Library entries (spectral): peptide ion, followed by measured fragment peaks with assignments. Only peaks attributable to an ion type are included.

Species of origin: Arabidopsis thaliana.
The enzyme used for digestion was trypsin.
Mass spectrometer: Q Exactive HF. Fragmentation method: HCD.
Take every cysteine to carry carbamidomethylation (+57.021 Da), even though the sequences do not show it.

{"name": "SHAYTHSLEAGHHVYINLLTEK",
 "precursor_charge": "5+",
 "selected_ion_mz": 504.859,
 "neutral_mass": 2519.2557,
 "mz": [377.203, 490.288, 564.263, 201.123, 147.113, 509.909, 110.072, 225.098, 476.884, 136.076, 640.305, 129.103, 130.087, 764.357, 276.155, 258.146, 639.971, 183.114, 845.895, 646.294, 959.456, 603.375, 203.103, 714.824, 392.672, 231.098, 472.275],
 "intensity": [100, 60, 49, 49, 46, 45, 42, 39, 35, 28, 23, 20, 19, 19, 16, 16, 15, 15, 14, 14, 14, 13, 12, 12, 11, 9, 9],
 "annotation": ["y3", "y4", "b15+++", "SL internal", "y1", "b14+++", "H immonium", "b2", "b13+++", "Y immonium", "b17+++ isotope", "y1-H2O", "y1-NH3", "b14++", "y2", "y2-H2O", "b17+++", "SL-H2O internal", "b15++", "b12++", "b17++", "y5", "TE-CO internal", "b13++", "b7++", "TE internal", "y4-H2O"]}
Confidence: almost certain

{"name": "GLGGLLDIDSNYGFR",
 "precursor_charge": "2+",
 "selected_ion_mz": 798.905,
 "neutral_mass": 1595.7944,
 "mz": [1086.484, 1199.568, 370.245, 858.374, 971.458, 398.240, 285.155, 743.347, 228.134, 143.118, 483.331, 171.113, 379.208, 199.180, 257.162, 1426.703, 227.175, 626.354, 511.322, 175.119, 341.216, 656.318, 608.339],
 "intensity": [100, 72, 66, 57, 42, 39, 38, 31, 27, 23, 23, 14, 13, 13, 11, 11, 10, 8, 8, 8, 7, 6, 6],
 "annotation": ["y9", "y10", "a5", "y7", "y8", "b5", "b4", "y6", "b3", "a2", "a6", "b2", "y3", "LL-CO internal", "a4", "y13", "LL internal", "b7", "b6", "y1", "LGGL internal", "y5", "b7-H2O"]}
Confidence: almost certain

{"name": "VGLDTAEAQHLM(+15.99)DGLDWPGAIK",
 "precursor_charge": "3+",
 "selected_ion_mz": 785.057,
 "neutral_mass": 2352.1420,
 "mz": [485.309, 147.113, 671.395, 1042.490, 260.197, 385.209, 157.097, 129.102, 101.071, 984.980, 934.458, 898.932, 1127.545, 286.140, 270.181, 130.086, 1010.497],
 "intensity": [100, 81, 74, 65, 61, 57, 56, 53, 51, 49, 47, 41, 35, 35, 35, 30, 30],
 "annotation": ["y5", "y1", "y6", "y19++", "y2", "b4", "b2", "a2", "Q immonium", "y18++", "y17++", "y16++", "y21++", "GLD internal", "b3", "y1-NH3", "y19-CH4SO++"]}
Confidence: almost certain

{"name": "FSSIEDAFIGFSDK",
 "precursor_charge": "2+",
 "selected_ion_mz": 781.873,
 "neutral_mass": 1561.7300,
 "mz": [120.081, 1128.525, 215.139, 304.130, 553.259, 207.113, 999.477, 813.416, 243.133, 129.102, 173.128, 349.171, 147.113, 884.445, 666.345, 201.123, 235.107, 496.238, 217.097, 102.055, 262.140, 1415.666, 322.140],
 "intensity": [100, 61, 60, 58, 53, 38, 36, 35, 34, 30, 28, 24, 24, 22, 22, 22, 18, 9, 9, 8, 7, 7, 6],
 "annotation": ["F immonium", "y10", "IE-CO internal", "b3-H2O", "y5", "a2", "y9", "y7", "IE internal", "y1-H2O", "SI-CO internal", "y3", "y1", "y8", "y6", "SI internal", "b2", "y4", "b2-H2O", "E immonium", "y2", "y13", "b3"]}
Confidence: almost certain

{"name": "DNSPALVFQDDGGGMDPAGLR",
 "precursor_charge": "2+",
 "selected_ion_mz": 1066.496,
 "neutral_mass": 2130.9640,
 "mz": [513.314, 1435.619, 1534.709, 697.349, 1160.495, 1288.560, 680.323, 581.259, 282.180, 930.448, 485.200, 598.284, 1045.480, 628.344, 317.108, 381.251, 468.170, 175.118, 169.098],
 "intensity": [100, 78, 42, 25, 25, 25, 15, 13, 11, 10, 10, 10, 9, 9, 9, 8, 8, 8, 7],
 "annotation": ["y5", "y14", "y15", "b7", "y12", "y13", "b7-NH3", "b6-NH3", "PAL internal", "y10", "b5", "b6", "y11", "y6", "b3", "PALV internal", "b5-NH3", "y1", "PA internal"]}
Confidence: highly likely